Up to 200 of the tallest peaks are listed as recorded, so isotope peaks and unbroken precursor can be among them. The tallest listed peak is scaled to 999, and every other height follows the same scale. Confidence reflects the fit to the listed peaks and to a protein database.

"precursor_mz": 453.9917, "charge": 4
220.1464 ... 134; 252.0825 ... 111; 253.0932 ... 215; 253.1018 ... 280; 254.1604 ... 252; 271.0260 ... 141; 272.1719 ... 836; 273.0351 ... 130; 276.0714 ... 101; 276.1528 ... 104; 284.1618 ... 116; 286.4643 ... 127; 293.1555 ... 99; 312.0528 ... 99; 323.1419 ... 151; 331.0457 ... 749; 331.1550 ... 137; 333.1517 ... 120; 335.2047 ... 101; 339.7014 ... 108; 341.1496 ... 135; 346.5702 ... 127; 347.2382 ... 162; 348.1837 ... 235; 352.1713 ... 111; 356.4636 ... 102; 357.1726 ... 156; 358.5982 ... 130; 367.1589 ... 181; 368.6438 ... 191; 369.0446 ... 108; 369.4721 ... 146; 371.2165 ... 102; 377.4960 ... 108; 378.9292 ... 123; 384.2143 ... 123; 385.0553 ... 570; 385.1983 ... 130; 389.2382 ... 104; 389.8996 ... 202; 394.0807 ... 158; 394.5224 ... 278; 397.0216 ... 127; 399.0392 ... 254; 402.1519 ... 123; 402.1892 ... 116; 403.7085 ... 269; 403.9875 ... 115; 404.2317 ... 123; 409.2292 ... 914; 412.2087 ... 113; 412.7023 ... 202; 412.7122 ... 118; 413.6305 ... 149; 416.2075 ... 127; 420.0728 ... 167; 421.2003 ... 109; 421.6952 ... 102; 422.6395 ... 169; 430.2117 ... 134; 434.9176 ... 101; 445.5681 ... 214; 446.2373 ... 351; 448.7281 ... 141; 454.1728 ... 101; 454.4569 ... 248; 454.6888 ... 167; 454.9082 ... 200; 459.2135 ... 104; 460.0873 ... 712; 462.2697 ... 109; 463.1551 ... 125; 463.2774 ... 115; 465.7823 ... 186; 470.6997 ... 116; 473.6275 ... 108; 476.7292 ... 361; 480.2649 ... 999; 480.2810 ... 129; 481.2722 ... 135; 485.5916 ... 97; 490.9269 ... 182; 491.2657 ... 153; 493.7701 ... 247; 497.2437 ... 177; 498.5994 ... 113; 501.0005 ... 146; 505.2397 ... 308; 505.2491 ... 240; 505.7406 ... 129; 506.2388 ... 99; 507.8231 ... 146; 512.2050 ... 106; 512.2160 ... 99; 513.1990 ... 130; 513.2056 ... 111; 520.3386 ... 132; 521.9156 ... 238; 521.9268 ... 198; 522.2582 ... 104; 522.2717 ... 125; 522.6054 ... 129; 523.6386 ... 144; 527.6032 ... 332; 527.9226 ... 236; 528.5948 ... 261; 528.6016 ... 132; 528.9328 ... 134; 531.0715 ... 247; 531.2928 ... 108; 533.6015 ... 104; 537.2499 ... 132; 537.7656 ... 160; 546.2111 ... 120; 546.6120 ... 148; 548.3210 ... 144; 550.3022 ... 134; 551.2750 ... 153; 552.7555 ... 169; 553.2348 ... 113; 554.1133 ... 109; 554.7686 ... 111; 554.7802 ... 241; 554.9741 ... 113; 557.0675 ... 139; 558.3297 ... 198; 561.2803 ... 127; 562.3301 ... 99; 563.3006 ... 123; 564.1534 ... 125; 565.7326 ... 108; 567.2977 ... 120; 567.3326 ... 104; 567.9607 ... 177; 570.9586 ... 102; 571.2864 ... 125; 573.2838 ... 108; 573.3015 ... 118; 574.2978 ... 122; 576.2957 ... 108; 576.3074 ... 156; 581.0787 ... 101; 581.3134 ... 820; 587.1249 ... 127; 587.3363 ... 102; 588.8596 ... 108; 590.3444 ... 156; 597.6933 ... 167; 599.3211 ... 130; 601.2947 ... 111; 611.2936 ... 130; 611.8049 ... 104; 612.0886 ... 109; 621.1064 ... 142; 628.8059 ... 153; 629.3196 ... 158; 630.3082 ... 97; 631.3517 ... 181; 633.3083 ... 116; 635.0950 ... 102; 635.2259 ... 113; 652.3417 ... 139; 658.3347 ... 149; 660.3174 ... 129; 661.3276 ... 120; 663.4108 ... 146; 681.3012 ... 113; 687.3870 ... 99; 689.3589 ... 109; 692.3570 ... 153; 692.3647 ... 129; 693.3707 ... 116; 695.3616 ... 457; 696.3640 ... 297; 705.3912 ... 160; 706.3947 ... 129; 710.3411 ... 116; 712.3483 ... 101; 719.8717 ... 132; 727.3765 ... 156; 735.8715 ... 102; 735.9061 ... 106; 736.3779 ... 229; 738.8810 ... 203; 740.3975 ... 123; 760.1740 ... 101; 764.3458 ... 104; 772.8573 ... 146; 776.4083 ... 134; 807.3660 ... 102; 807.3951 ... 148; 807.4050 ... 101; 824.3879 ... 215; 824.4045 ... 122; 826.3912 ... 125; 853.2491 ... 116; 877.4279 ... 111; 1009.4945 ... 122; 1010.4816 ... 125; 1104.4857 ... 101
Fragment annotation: y2 +PR 272.17, y3 +H 409.23, y4 +A 480.26, y5 +T 581.31, y6 +N 695.36, y6++ 348.18, y7 +E 824.39, y7++ 412.70, y9++ +GA 476.73, y10 +G 1009.49, y10++ 505.24, y11++ +V 554.78, y13++ +KF 692.36, y14++ +S 735.87, y14+++ 490.93, y15+++ +Q 533.60, y16+++ +T 567.30, b5 558.33, b6 +F 705.39, y2-H2O 254.16, y5-H2O 563.30, y7-NH3 807.37, y8-H2O 877.43, y14-NH3++ 727.38, b6-H2O 687.39, b11-NH3++ 551.28, b13-H2O++ 658.33, internal SKFV 462.27, y4 M+1 481.27, y14+++ M+1 491.27, y10++ M+1 505.74, y10++ M+2 506.24, y6 M+1 696.36, b6 M+1 706.39
Putative peptide: LTQSKFVGGAENTAHPR [0.99]
Modifications: none
Intensity explained: 26%
Cleavages seen: 14 of 16
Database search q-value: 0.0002
Source protein: Insulin-like growth factor-binding protein 5 (Igfbp5, Q07079)
Precursor neutral mass: 1811.938 Da
Order taken from the database: G9-A10, P16-R17

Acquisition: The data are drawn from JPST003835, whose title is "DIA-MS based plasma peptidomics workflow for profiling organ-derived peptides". Sample origin: Mus musculus. Sample details: material: cerebellum; extract: endogenous peptide extract. The peptides were analyzed without enzymatic digestion. MS/MS acquired on timsTOF HT.